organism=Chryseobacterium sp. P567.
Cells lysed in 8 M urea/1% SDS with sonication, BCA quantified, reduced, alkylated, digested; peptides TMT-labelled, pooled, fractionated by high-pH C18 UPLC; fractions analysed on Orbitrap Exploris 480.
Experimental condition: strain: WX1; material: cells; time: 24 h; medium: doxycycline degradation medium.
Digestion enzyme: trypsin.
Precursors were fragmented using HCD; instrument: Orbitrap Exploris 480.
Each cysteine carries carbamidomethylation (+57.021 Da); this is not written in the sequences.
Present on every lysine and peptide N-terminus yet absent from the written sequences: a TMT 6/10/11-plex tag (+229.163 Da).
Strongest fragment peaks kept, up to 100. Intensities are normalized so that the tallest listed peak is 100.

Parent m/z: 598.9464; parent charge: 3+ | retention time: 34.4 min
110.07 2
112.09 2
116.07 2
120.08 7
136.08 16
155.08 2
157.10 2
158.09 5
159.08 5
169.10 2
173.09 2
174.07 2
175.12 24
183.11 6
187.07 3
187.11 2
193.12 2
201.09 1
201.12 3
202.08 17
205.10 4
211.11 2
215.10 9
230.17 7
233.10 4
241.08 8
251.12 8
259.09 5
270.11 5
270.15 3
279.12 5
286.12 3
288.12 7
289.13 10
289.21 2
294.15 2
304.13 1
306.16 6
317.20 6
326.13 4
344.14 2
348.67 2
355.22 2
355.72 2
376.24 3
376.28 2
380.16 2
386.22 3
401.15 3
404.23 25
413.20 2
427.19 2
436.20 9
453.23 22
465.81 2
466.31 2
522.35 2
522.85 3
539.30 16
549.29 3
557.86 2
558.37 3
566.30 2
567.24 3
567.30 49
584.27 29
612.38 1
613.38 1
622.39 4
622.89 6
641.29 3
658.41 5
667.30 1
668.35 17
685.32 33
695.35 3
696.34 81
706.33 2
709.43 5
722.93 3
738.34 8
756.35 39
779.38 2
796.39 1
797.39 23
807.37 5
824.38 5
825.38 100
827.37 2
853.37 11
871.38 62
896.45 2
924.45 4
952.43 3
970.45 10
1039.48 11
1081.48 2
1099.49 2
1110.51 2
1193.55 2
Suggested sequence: SSYEEVDATMFMR
ID confidence: 99%
Other candidates: none found
Theoretical neutral mass: 1793.8167 Da
Precursor mass error: +0.4 ppm
Explained intensity: 85%
Precursor neutral mass: 1793.817 Da
Order not shown by the fragments: none
Fragment assignments: R-NH3 immonium (112.09), F immonium (120.08), Y immonium (136.08), int. AT-H2O (155.08), y1-NH3+ (158.09), int. DA-CO (159.08), int. AT (173.09), y1+ (175.12), int. DA (187.07), int. VD-CO (187.11), int. TM-CO (205.10), int. VD (215.10), cleaved tag (230.17), int. TM (233.10), int. EE-H2O (241.08), int. MF-CO (251.12), int. EE (259.09), int. DAT-H2O (270.11), int. MF (279.12), int. ATM-H2O (286.12), int. DAT (288.12), y2-NH3+ (289.13), a1+ (289.21), int. ATM (304.13), y2+ (306.16), b1+ (317.20), int. EVD-H2O (326.13), int. EVD (344.14), a2+ (376.24), int. TMF (380.16), b2-H2O+ (386.22), b2+ (404.23), y7-H2O++ (427.19), y3+ (453.23), a3+ (539.30), b3-H2O+ (549.29), y4-NH3+ (567.24), b3+ (567.30), y4+ (584.27), y5-H2O+ (667.30), a4+ (668.35), y5+ (685.32), b4+ (696.34), y6-H2O+ (738.34), y6+ (756.35), a5+ (797.39), b5-H2O+ (807.37), b5+ (825.38), y7-H2O+ (853.37), y7+ (871.38), a6+ (896.45), b6+ (924.45), y8-H2O+ (952.43), y8+ (970.45), b7+ (1039.48), y9-H2O+ (1081.48), y9+ (1099.49), b8+ (1110.51), b9-H2O+ (1193.55)